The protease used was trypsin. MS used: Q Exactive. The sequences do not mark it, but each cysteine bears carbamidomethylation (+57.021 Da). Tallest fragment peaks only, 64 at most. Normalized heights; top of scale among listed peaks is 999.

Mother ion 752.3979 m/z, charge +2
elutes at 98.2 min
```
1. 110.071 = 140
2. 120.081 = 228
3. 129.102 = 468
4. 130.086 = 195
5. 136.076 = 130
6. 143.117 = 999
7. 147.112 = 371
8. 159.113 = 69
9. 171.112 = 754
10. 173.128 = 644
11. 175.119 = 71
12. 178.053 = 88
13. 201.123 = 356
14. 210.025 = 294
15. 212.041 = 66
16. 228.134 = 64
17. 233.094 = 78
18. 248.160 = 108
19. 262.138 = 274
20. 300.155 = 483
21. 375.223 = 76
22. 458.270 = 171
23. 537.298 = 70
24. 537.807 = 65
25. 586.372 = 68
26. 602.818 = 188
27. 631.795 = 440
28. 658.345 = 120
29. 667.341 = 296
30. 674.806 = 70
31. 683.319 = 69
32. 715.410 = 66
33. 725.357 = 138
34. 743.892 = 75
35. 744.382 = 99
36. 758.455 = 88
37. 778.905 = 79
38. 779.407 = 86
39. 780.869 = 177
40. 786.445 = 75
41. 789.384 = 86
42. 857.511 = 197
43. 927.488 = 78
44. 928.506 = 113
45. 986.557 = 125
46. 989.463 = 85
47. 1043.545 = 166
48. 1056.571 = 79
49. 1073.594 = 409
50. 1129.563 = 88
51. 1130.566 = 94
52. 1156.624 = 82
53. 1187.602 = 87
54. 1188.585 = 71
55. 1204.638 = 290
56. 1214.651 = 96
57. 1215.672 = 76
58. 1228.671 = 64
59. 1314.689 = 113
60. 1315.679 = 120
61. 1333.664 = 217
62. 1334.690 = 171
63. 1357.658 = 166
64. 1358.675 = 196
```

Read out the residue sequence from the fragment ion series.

The precursor at m/z 752.3979 with charge 2+ has a neutral mass of 1502.781 Da.

Stepping through the y ions from the C-terminus, beginning from water plus a proton (19.018):
y1 147.112: +128.094 = K
y2 262.138: +115.026 = D
y3 375.223: +113.085 = L/I
y 758.455: +383.232 = unidentified residues
y 857.511: +99.056 = V
y 986.557: +129.046 = E
y 1073.594: +87.037 = S
y 1204.638: +131.044 = M
y 1333.664: +129.026 = E
Final y -> MH+: 170.12 = a gap, perhaps A + V, or G + L/I

For the b series, read from the N-terminus and start from a proton (1.007):
b2 171.112: +170.105 = a gap, perhaps A + V, or G + L/I
b3 300.155: +129.043 = E
b 1129.563: +829.408 = unidentified residues
b 1357.658: +228.095 = a gap, perhaps D + L/I, or E + V, or M + P, or N + N
Subtract the last b ion from the whole peptide (MH+, less water): 128.12 = K

Combined: {170.105}EMSEV{383.232}LDK. These steps give only the mass of each gap. Each L may be isoleucine.

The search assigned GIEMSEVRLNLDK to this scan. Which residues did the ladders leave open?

The gap of 170.105 is GI, calculated 170.106.
The gap of 383.232 is RLN, calculated 383.228.
Calculated mass 1502.776 Da; observed 1502.781 Da.

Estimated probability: 0.99
Assignments:
  147.11 y1
  262.14 y2
  375.22 y3
  758.46 y6
  857.51 y7
  986.56 y8
  1073.59 y9
  537.30 y9++
  1204.64 y10
  602.82 y10++
  1333.66 y11
  667.34 y11++
  171.11 b2
  300.16 b3
  1129.56 b10
  1357.66 b12
  129.10 y1-H2O
  130.09 y1-NH3
  1056.57 y9-NH3
  1187.60 y10-NH3
  1315.68 y11-H2O
  143.12 a2
  228.13 int. LN
  1130.57 b10 isotope
Further peaks fit a co-eluting peptide: TVTSFYNQSAIDAAAEKPSVR (3+, m/z 752.38): y1 175.12, b2 201.12, y4 458.27, y6 715.41, y7 786.45, y10 1043.55, y11 1156.62, y13 1314.69